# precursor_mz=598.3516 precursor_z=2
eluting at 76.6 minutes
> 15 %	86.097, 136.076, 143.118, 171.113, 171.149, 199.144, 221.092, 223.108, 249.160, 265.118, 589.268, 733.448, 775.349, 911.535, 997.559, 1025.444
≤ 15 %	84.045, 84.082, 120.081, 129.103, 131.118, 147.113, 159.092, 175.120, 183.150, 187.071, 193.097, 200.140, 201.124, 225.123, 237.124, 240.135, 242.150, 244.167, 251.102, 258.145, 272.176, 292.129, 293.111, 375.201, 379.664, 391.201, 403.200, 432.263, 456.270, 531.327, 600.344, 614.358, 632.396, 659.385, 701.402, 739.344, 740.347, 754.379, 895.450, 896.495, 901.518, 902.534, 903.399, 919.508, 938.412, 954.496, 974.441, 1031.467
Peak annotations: 147.113: y1 +K, 632.396: y6, 733.448: y7 +T, 997.559: y9 +TY, 199.144: b2 +VV, 129.103: y1-H2O, 200.140: y2-H2O, 201.124: y2-NH3, 171.149: a2, 84.082: imm. K-NH3, 86.097: imm. L/I, 136.076: imm. Y
Peptide: VVTYTTVTLAK (99%)
PTMs: none
Elemental formula: C55H94N12O17
Monoisotopic mass: 1194.6860 Da
Mass error: +2.2 ppm
Share of listed intensity explained: 34%
Cleavages seen: 4 of 10
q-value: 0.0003
Protein: U2 snRNP component HSH155 (HSH155, P49955)
Position in protein: 501-511
Precursor neutral mass: 1194.689 Da
Residues the ladder does not order: T3-Y4, T6-A10
Another precursor seems to contribute: GISYWGENNR [z=2] - 171.113: b2, 175.120: y1, 258.145: b3, 589.268: y5, 775.349: y6, 938.412: y7, 1025.444: y8

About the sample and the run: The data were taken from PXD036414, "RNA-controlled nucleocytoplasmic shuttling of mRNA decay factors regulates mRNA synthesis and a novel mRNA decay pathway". The sample is from Saccharomyces cerevisiae. Recorded for this sample: treatment: anti-FLAG pull-down (bait Xrn1-FLAG); extract: SDS-PAGE in-gel tryptic digest. Protease for the digest: trypsin. Peptides were fragmented with HCD and the spectra were recorded on Q Exactive.